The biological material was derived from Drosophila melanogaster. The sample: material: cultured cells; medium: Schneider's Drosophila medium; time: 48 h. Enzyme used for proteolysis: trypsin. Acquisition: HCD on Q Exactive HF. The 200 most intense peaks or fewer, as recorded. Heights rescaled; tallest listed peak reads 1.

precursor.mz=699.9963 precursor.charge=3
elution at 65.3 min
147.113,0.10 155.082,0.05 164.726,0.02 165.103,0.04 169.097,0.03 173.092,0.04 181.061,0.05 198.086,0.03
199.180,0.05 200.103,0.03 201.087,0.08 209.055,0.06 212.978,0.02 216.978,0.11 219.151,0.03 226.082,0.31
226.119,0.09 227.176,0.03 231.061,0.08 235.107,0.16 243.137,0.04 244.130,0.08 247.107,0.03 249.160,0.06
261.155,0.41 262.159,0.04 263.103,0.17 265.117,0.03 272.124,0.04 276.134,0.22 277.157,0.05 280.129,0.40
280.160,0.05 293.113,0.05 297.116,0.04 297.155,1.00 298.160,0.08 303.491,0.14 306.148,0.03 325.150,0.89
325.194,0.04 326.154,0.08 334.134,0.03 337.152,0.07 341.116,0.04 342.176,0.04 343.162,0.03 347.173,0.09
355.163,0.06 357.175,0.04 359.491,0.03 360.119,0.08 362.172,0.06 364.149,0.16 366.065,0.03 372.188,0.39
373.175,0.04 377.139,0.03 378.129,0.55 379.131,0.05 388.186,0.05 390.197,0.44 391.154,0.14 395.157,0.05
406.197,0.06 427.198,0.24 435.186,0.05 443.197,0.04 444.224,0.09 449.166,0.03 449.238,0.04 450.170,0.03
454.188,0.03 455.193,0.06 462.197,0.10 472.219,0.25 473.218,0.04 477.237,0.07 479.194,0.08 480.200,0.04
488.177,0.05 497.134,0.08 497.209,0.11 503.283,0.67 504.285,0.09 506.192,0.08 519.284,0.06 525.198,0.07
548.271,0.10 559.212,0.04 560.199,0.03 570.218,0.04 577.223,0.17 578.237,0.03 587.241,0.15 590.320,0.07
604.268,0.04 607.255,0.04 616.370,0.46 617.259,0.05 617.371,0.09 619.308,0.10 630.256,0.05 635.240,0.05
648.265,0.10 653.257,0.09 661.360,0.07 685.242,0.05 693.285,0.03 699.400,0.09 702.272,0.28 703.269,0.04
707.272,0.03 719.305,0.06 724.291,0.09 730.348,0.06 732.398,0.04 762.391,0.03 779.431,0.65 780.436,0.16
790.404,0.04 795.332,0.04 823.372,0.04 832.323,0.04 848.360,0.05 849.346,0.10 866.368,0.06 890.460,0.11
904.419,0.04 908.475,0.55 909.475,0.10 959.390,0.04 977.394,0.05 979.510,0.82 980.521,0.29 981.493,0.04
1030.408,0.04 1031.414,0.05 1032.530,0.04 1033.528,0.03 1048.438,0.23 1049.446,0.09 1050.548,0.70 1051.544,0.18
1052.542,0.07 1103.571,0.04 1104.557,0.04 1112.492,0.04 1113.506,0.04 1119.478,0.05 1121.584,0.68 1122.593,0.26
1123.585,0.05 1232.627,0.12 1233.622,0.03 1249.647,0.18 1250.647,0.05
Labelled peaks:
ion	m/z
y1	147.113
y2	261.155
y3	390.197
y4	503.283
y5	616.370
y6	779.431
y7	908.475
y8	979.510
y9	1050.548
y10	1121.584
y11	1249.647
b2	226.082
b3	325.150
b4	472.219
b5	587.241
b6	702.272
b7	849.346
b8	977.394
b9	1048.438
b10	1119.478
y2-NH3	244.130
y3-H2O	372.188
y3-NH3	373.175
y4-H2O^2+	243.137
y7-H2O	890.460
y9-H2O	1032.530
y10-H2O	1103.571
y10-NH3	1104.557
y11-NH3	1232.627
b2-NH3	209.055
b4-NH3	455.193
b5-NH3	570.218
b6-NH3	685.242
b7-NH3	832.323
b8-H2O	959.390
b9-NH3	1031.414
a2	198.086
a3	297.155
a4	444.224
internal AE-CO	173.092
internal LI-CO	199.180
internal QA	200.103
internal AE	201.087
internal LI	227.176
internal DD	231.061
internal FD-CO	235.107
internal YL-CO	249.160
internal FD	263.103
internal EY-CO	265.117
internal AAE	272.124
internal FQ	276.134
internal YL	277.157
internal EY	293.113
internal QAAA	342.176
internal AAAE	343.162
internal FQA	347.173
internal IEN	357.175
internal VFD	362.172
internal AEY	364.149
internal FDD	378.129
internal EYL-H2O	388.186
internal EYL	406.197
internal AAEY	435.186
internal DFQA	462.197
internal AEYL	477.237
internal DDFQ	506.192
internal EYLI	519.284
internal FDDF	525.198
y2 13C	262.159
a3 13C	298.160
b3 13C	326.154
internal FDD 13C	379.131
b4 13C	473.218
y4 13C	504.285
y5 13C	617.371
y6 13C	780.436
y7 13C	909.475
y8 13C	980.521
y9-H2O 13C	1033.528
b9 13C	1049.446
y9 13C	1051.544
y9 13C2	1052.542
y10 13C	1122.593
y11-NH3 13C	1233.622
y11 13C	1250.647
Best hit: (pyro)-QNVFDDFQAAAEYLIENK
Confidence: 0.99
Modified residues: cyclisation to pyroglutamate on the N-terminus; Molecular formula: C95H136N22O32; Matched intensity: 77%; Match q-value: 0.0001; Precursor neutral mass: 2096.967 Da; Residues whose order the peaks leave open: Q1-N2